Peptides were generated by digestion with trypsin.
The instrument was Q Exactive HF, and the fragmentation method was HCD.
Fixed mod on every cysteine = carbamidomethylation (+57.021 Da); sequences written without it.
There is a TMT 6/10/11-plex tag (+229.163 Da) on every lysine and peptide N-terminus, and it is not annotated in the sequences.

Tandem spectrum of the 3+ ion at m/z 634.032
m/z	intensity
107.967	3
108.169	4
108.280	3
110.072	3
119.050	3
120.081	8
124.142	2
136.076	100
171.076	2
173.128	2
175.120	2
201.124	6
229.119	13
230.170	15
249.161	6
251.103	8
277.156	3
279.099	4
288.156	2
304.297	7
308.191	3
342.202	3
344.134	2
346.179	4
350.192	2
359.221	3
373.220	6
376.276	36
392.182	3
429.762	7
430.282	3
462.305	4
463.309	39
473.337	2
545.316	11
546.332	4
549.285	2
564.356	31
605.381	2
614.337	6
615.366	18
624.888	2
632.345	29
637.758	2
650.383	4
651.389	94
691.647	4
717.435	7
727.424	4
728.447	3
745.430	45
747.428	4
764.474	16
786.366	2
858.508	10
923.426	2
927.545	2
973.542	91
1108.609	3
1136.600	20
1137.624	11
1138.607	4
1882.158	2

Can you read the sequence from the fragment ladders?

The precursor is at m/z 634.032, its charge is 3+, and its neutral mass is 1899.074 Da.

y series read C-terminus first; origin at water plus a proton (19.018):
y1 376.276: +357.258 = K(+229.16)
y2 463.309: +87.033 = S
y3 564.356: +101.047 = T
y4 651.389: +87.033 = S
y5 764.474: +113.085 = L/I
y6 927.545: +163.071 = Y
The last y ion falls 972.54 short of MH+, which corresponds to a stretch of undetermined residues

b ladder from the N-terminus, baseline proton = 1.007:
b2 430.282: +429.275 = a gap that could be L/I + S, or T + V, after taking off the terminal +229.16
b3 545.316: +115.034 = perhaps D
b4 632.345: +87.029 = S
b5 745.430: +113.085 = L/I
b6 858.508: +113.078 = L/I
b7 973.542: +115.034 = D
b8 1136.600: +163.058 = Y

That gives [429.275 Da][115.034 Da]SLLDYLSTSK; these steps do not settle the rest. L is written for L/I.

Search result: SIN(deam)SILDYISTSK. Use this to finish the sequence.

429.275 Da is (tmt)-SI, whose residues add up to 429.279.
115.034 Da is N(deam), whose residues add up to 115.027.
Total: 1899.061 Da calculated, 1899.074 Da from the precursor.

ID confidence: confident
Identified fragments:
136.08  imm(Y)
173.13  SI-CO internal
201.12  SI internal
229.12  IN(deam) internal
230.17  intact tag
249.16  YI-CO internal
251.10  DY-CO internal
277.16  YI internal
279.10  DY internal
342.20  ILD internal
376.28  y1
392.18  LDY internal
430.28  b2
463.31  y2
545.32  b3
564.36  y3
614.34  b4-H2O
632.35  b4
651.39  y4
717.44  a5
727.42  b5-H2O
745.43  b5
764.47  y5
858.51  b6
927.55  y6
973.54  b7
1108.61  a8
1136.60  b8